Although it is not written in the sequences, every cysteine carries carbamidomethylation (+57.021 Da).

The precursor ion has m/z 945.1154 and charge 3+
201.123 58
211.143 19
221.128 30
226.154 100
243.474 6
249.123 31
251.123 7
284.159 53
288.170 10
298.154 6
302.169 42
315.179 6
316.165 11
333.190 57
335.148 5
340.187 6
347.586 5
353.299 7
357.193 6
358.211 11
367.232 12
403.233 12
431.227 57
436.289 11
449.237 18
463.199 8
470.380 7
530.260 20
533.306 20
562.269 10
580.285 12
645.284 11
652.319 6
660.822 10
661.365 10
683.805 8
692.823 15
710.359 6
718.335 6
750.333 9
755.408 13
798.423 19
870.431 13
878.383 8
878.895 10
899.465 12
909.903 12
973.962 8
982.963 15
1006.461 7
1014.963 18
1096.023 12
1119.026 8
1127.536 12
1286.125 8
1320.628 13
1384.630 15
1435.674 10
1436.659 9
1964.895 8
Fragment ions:
  333.190 y2
  533.306 y4
  661.365 y5
  798.423 y6
  899.465 y7
  1384.630 y12
  692.823 y12++
  750.333 y13++
  909.903 y16++
  1014.963 y18++
  1127.536 y20++
  201.123 b2
  302.169 b3
  449.237 b4
  315.179 y2-H2O
  316.165 y2-NH3
  660.822 y12-CH4SO++
  1435.674 y13-CH4SO
  718.335 y13-CH4SO++
  982.963 y18-CH4SO++
  1119.026 y20-NH3++
  284.159 b3-H2O
  431.227 b4-H2O
  562.269 b5-H2O
  211.143 int(PI)
  221.128 int(TF-CO)
  226.154 int(PK)
  249.123 int(TF)
  357.193 int(MPK)
  358.211 int(PIF)
  436.289 int(PKPI)
  530.260 int(PIFGD)
  645.284 int(PIFGDN[Deamidated])
ID: TVTFMPKPIFGDN[Deamidated]GSGM[Oxidation]HTHQSIWK - 0.98
Chemical formula: C127H189N33O37S2; Matched intensity: 76%; Cleavages seen: 13 of 24; From protein: Glutamine synthetase (glnA, A0A0K2G9R8); Measured neutral mass: 2832.324 Da

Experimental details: This sample is of Nitrospira moscoviensis origin. Sample conditions: run type: fraction series; strain: M-1; genome: NZ_CP011801.1; material: cells; medium: NOB mineral salts medium with nitrite; setting: membrane bioreactor, steady state; extract: soluble protein fraction, high pH reversed-phase fractionated; fraction: high pH fraction 7. Proteins were digested with trypsin. Run on Q Exactive.